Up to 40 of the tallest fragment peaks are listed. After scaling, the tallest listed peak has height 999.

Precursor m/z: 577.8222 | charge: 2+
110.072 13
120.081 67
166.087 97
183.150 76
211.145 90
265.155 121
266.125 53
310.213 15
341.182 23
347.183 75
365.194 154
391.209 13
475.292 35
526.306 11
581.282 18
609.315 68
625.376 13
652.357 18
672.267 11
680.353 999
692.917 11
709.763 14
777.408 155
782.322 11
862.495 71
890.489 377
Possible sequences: {"HQVPFAPIVF": "99%"}
Modifications: none; Chemical formula: C58H83N13O12; Mass error: +1.2 ppm; Matched intensity: 96%; Bond coverage: 7 of 9; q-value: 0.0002; Species: Homo sapiens; Precursor neutral mass: 1153.630 Da; Order taken from the database: H1-Q2, P4-F5
What each peak is:
H immonium	110.072
F immonium	120.081
y1	166.087
internal PI-CO	183.150
internal PI	211.145
y2	265.155
b2	266.125
internal PIV	310.213
b3-H2O	347.183
b3	365.194
y4	475.292
internal PFAPI	526.306
b5	609.315
internal PFAPIV	625.376
a6	652.357
b6	680.353
b7	777.408
a8	862.495
b8	890.489

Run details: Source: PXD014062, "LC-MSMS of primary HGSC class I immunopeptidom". The sample derives from Homo sapiens. The sample: material: ovarian tumor tissue; clinical group: high-grade serous ovarian carcinoma; extract: MHC class I immunoprecipitated peptides (W6/32). Peptides analyzed as is, no protease digest. Instrument | Q Exactive HF.